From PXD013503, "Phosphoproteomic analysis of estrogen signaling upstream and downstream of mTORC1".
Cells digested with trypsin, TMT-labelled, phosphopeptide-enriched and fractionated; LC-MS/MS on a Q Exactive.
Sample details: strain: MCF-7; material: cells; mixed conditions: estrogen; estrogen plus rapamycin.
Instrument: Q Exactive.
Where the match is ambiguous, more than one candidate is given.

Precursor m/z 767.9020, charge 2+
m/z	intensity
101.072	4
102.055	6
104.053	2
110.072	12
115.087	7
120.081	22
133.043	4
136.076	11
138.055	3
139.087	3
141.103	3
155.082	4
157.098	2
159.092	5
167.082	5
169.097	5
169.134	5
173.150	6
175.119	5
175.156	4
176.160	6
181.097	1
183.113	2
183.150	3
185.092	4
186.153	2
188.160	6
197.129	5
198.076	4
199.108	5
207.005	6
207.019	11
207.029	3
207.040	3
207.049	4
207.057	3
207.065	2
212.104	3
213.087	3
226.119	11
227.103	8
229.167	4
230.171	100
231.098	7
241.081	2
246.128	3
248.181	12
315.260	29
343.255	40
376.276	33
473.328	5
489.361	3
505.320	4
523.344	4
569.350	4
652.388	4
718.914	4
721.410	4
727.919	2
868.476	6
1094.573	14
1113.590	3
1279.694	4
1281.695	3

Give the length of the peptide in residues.
8 amino acid residues.

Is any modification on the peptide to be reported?
Yes. Modification list: a TMT 6/10/11-plex tag on the N-terminus, phosphorylation on S5 and a TMT 6/10/11-plex tag on K8.

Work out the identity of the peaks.
imm. E (102.055), imm. F (120.081), tag ion (230.171), a(1) (315.260), b(1) (343.255), y(1) (376.276), y(2) (505.320), b(3) (569.350), y(3) (652.388), precursor-H3PO4 2+ (718.914), y(4)-H3PO4 (721.410), y(5)-H3PO4 (868.476), y(7)-H3PO4 (1094.573)

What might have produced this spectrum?
(+229.16)-LPEFS(+79.97)FEK(+229.16)
Conf.: 99%